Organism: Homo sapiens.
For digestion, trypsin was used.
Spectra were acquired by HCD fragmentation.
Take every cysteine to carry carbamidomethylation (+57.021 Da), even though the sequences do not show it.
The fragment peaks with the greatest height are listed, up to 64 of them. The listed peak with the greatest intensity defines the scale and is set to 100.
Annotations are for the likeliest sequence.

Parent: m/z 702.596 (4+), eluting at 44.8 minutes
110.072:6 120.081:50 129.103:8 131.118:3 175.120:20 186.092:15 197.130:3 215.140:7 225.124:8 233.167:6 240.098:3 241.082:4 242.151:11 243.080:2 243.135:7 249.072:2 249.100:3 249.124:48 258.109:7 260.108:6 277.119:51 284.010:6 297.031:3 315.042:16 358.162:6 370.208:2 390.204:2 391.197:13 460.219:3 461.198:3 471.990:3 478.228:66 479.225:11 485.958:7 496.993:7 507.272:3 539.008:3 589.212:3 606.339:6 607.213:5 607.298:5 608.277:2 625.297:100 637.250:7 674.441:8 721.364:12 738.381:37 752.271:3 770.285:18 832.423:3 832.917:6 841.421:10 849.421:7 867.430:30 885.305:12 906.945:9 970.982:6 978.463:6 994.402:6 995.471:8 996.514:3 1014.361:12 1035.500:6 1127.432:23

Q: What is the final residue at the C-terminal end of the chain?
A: The residue is arginine (R).

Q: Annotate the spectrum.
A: 175.12 y1 +R, 391.20 y3 +SE, 478.23 y4 +S, 625.30 y5 +F, 738.38 y6 +L, 867.43 y7 +E, 995.47 y8 +Q, 242.15 b2 +LQ, 370.21 b3 +Q, 507.27 b4 +H, 606.34 b5 +V, 721.36 b6 +D, 841.42 b14²⁺, 906.95 b15²⁺ +M, 970.98 b16²⁺ +Q, 1035.50 b17²⁺ +E, 460.22 y4-H2O, 461.20 y4-NH3, 608.28 y5-NH3, 849.42 y7-H2O, 978.46 y8-NH3, 225.12 b2-NH3, 832.42 b7-NH3, 832.92 b14-NH3²⁺, 215.14 internal LE-CO, 240.10 internal QE-H2O, 243.14 internal LE, 258.11 internal QE, 260.11 internal QM, 390.20 internal ELF, 110.07 immonium H, 120.08 immonium F

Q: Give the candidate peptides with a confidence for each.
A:
1) LQQHVDKLEHHSTQMQELFSSER [confident]